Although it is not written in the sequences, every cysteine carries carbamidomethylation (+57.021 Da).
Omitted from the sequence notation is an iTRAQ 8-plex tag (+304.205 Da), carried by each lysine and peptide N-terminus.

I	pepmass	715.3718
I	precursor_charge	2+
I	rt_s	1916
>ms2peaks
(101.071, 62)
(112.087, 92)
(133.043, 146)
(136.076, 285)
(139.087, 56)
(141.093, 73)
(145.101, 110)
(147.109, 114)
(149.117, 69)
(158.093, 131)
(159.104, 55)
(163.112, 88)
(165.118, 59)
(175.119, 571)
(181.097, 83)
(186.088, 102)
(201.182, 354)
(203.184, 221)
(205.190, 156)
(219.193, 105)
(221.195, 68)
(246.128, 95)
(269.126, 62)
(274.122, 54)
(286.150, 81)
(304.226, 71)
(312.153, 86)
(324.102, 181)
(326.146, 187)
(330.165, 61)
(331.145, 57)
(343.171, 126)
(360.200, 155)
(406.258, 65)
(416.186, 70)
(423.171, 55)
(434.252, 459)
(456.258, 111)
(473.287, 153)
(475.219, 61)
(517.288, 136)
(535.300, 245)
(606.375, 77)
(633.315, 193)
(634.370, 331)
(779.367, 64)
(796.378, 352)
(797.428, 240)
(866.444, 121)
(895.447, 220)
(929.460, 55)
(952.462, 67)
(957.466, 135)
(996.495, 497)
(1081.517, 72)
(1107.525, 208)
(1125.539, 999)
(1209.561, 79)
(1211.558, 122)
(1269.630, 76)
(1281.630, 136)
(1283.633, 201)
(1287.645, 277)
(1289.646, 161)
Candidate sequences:
1. ETVYCIGQR: secure, 99%
Monoisotopic mass: 1428.7338 Da; Share of listed intensity explained: 53%; Bonds covered: 7 of 8; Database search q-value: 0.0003; Observed mass: 1428.729 Da
Identified fragments: {"Imm-Q": 101.07, "Imm-R-NH3": 112.09, "Imm-C(cam)": 133.04, "Imm-Y": 136.08, "y1-NH3": 158.09, "y1": 175.12, "int GQ": 186.09, "int CI-CO": 246.13, "int CI": 274.12, "y2-NH3": 286.15, "int YC": 324.10, "int CIG": 331.15, "y3-NH3": 343.17, "y3": 360.20, "a1": 406.26, "int VYC": 423.17, "b1": 434.25, "y4-NH3": 456.26, "y4": 473.29, "b2-H2O": 517.29, "b2": 535.30, "a3": 606.38, "y5": 633.32, "b3": 634.37, "y6": 796.38, "b4": 797.43, "y7": 895.45, "b5": 957.47, "y8": 996.50}

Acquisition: Sample origin: Capra hircus. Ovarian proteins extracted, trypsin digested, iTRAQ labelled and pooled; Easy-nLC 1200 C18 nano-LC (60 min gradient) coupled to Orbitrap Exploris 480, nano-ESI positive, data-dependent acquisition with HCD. Recorded for this sample: strain: Anhui white goat; material: ovary; itraq mix: prepubertal and pubertal ovaries. The digestion used trypsin.